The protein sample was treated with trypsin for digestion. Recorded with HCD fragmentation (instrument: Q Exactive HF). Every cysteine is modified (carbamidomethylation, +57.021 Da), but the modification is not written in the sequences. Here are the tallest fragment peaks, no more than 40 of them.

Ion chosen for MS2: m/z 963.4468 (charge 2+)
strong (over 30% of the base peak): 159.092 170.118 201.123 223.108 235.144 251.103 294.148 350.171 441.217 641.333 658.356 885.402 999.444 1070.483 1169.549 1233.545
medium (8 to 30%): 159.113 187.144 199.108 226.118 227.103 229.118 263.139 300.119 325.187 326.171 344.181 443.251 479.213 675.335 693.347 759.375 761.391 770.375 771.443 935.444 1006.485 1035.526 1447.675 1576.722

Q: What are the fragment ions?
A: 201.123 SL internal | 223.108 a2 | 229.118 VE internal | 235.144 YV-CO internal | 251.103 b2 | 263.139 YV internal | 294.148 y2 | 326.171 EK[hydroxyisobutyryl]-H2O internal | 344.181 EK[hydroxyisobutyryl] internal | 350.171 b3 | 441.217 y3 | 443.251 VEK[hydroxyisobutyryl] internal | 479.213 b4 | 641.333 y5 | 675.335 b5-H2O | 693.347 b5 | 770.375 y6 | 885.402 y7 | 935.444 y8-CH4SO | 999.444 y8 | 1006.485 y9-CH4SO | 1070.483 y9 | 1169.549 y10-CH4SO | 1233.545 y10 | 1447.675 y11 | 1576.722 y12

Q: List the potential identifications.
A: {"SYVEK[hydroxyisobutyryl]YANDESLFM[Oxidation]K": "90%"}

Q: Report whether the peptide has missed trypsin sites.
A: None present.

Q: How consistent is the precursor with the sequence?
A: The theoretical m/z is 963.4455, which gives an error of +1.4 ppm.